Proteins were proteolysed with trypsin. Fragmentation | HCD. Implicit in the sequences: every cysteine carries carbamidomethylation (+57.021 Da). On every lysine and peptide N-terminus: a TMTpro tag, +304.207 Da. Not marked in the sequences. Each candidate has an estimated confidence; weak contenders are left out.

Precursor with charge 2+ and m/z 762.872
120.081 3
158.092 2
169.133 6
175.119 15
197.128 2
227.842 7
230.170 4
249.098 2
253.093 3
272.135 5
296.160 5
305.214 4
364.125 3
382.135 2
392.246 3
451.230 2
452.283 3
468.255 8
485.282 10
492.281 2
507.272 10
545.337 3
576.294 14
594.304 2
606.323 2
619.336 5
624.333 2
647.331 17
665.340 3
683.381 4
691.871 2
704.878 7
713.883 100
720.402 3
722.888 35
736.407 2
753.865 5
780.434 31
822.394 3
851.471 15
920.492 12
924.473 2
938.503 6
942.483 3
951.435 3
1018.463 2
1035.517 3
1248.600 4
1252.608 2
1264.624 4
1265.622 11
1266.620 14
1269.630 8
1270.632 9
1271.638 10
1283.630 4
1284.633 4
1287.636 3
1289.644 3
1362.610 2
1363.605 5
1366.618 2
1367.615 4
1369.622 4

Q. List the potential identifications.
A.
#1 SDS(+79.97)APPTPVNR, probability 99%

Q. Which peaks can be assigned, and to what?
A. 158.092 (y1-NH3); 169.133 (PV-CO internal); 175.119 (y1); 197.128 (PV internal); 272.135 (y2-NH3); 296.160 (PPT internal); 305.214 (cleaved tag); 392.246 (b1); 468.255 (y4-NH3); 485.282 (y4); 492.281 (PPTPV internal); 507.272 (b2); 576.294 (b3-H3PO4); 606.323 (PPTPVN internal); 647.331 (b4-H3PO4); 683.381 (y6); 713.883 (parent-H3PO4++); 753.865 (parent-H2O++); 780.434 (y7); 851.471 (y8); 920.492 (y9-H3PO4); 942.483 (b7-H3PO4); 1018.463 (y9); 1035.517 (y10-H3PO4)

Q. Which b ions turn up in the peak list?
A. b1 and b2.

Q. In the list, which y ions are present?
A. y1, y4, y6, y7, y8 and y9.

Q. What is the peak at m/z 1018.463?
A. You are looking at y9 at m/z 1018.463, which corresponds to the last 9 residues (SAPPTPVNR), charge 1+.

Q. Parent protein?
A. Ral GTPase-activating protein subunit beta (RALGAPB, Q86X10), residues 357 to 367.